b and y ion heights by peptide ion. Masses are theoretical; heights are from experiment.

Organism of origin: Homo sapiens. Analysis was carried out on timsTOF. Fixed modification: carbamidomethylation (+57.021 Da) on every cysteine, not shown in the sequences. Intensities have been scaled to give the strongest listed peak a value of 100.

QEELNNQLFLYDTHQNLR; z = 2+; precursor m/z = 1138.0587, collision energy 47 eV
402.2459 100 y3
530.3045 47 y4
614.2780 86 b5
667.3634 76 y5
768.4111 70 y6
883.4380 52 y7
969.4636 33 b8
1046.5013 51 y8
1306.6538 31 y10
1392.6794 32 b11

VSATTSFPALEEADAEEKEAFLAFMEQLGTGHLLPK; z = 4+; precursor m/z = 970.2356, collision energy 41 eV
244.1656 45 y2
359.1925 52 b4
411.7452 60 y8^2+
460.2402 18 b5
532.3166 49 y10^2+
662.3581 32 y12^2+
664.4141 28 y6
694.3406 36 b7
765.4617 37 y7
771.4109 26 y14^2+
822.4832 100 y8
901.4871 40 y16^2+
935.5673 35 y9
1065.5745 59 y19^2+
1192.6685 23 y11
1194.6171 32 y21^2+
1204.5789 33 b23^2+
1230.1356 19 y22^2+
1287.6490 59 y23^2+
1592.7972 29 y29^2+

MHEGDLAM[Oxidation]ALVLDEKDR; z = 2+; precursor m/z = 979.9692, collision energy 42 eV
662.3104 73 y5
683.2817 82 b6
754.3188 41 b7
874.4629 87 y7
901.3542 76 b8
1184.5438 47 b11
1205.6195 58 y10
1276.6566 100 y11

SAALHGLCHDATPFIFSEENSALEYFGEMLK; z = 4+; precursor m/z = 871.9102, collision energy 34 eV
565.2836 26 y9^2+
567.2615 94 b11^2+
577.3014 43 y5
724.3698 48 y6
765.8609 90 y13^2+
796.3879 100 b15^2+
869.9221 38 b16^2+
887.4332 45 y7
913.4382 41 b17^2+
1016.4758 22 y8
1042.4807 27 b19^2+
1129.5598 22 y9
1178.5367 30 b22^2+
1200.5969 39 y10
1234.5634 36 b12
1235.0789 83 b23^2+

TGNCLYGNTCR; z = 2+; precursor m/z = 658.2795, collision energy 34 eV
273.1194 39 b3
335.1496 14 y2
433.1500 22 b4
546.2341 48 b5
550.2402 49 y4
607.2617 66 y5
709.2974 25 b6
766.3188 43 b7
770.3250 100 y6
880.3618 35 b8
883.4091 18 y7
1043.4397 35 y8
1157.4827 28 y9
1214.5042 19 y10

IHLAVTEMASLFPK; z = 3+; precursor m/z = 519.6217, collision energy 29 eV
244.1656 45 y2
364.2343 38 b3
391.2340 60 y3
435.2714 51 b4
504.3181 39 y4
534.3398 72 b5
591.3501 72 y5
635.3875 38 b6
662.3872 100 y6
764.4301 88 b7
793.4277 37 y7
895.4706 46 b8
922.4703 37 y8
966.5077 32 b9

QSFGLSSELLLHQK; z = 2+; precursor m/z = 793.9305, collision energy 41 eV
412.2303 100 y3
525.3143 62 y4
533.2719 67 b5
638.3984 77 y5
751.4825 35 y6
880.5251 69 y7
949.4625 48 b9
967.5571 50 y8
1054.5891 39 y9
1167.6732 59 y10
1371.7631 37 y12

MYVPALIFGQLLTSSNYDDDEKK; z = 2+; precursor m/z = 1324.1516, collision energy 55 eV
394.1795 29 b3
404.2504 100 y3
491.2323 35 b4
634.3043 71 y5
675.3535 33 b6
749.3312 44 y6
788.4375 60 b7
935.5059 59 b8
1120.5859 60 b10
1301.5492 36 y11
1346.7542 38 b12
1655.7759 64 y14

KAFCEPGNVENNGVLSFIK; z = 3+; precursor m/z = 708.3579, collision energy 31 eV
347.2078 34 b3
496.2822 54 y9^2+
502.2369 100 b9^2+
560.8035 78 y10^2+
607.3813 20 y5
636.2810 46 b5
680.8011 96 b12^2+
706.4498 67 y6
709.3119 49 b13^2+
763.4713 58 y7
790.3552 56 b7
877.5142 41 y8
904.3982 44 b8
991.5571 57 y9
1003.4666 27 b9
1120.5997 58 y10
1132.5092 72 b10
1246.5521 31 b11

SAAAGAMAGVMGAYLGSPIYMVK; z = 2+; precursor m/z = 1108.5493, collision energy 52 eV
787.3767 100 b10
837.4539 92 y7
894.4753 30 y8
1046.4757 45 b13
1429.7218 39 y13

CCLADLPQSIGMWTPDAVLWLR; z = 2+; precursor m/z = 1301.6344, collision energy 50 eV
288.2030 70 y2
321.0686 52 b2
434.1526 58 b3
474.2823 37 y3
587.3664 56 y4
620.2167 46 b5
686.4348 60 y5
733.3008 100 b6
830.3535 54 b7
958.4121 79 b8
969.5516 26 y8
1045.4441 58 b9
1070.5994 57 y9
1158.5282 44 b10
1215.5497 36 b11
1256.6786 37 y10
1387.7191 48 y11
1444.7406 54 y12

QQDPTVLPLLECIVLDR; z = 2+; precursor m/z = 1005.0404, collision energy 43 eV
372.1514 39 b3
502.2984 100 y4
669.3203 45 b6
782.4043 77 b7
1227.6765 73 y10
1340.7606 31 y11